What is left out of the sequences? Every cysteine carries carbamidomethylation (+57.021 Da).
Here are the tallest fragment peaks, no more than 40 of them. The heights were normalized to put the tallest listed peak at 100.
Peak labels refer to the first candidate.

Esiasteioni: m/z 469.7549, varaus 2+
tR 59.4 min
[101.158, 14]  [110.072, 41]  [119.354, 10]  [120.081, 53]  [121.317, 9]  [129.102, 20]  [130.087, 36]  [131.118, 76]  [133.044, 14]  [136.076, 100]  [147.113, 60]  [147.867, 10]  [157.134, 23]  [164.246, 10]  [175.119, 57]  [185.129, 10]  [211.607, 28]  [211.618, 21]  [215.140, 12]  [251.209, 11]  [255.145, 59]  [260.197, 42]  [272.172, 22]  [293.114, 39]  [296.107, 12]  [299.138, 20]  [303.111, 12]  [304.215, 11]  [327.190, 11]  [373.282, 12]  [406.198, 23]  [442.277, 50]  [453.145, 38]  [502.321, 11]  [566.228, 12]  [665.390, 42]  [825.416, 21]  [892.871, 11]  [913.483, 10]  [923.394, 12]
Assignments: y1-H2O+ 129.102 | y1-NH3+ 130.087 | immonium C(cam) 133.044 | immonium Y 136.076 | y1+ 147.113 | y2+ 260.197 | y3+ 373.282 | internal YEI 406.198 | internal CYE 453.145 | y4+ 502.321 | b4+ 566.228 | y5+ 665.390 | y6+ 825.416
Ranking:
1) LCYEILK (98%)
PTMs: only the fixed ones
Molecular formula: C43H71N9O12S
Precursor error: +1.0 ppm
Intensity explained: 40%
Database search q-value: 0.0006
Observed mass: 937.495 Da
Residues the ladder does not order: none

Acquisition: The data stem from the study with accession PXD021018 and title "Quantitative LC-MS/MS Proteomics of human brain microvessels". Sampled organism(s): Homo sapiens. Experimental condition: material: brain microvessels; extract: tryptic peptides (FASP). Digestion enzyme: trypsin. The measurements used Q Exactive HF as the mass spectrometer and HCD for fragmentation.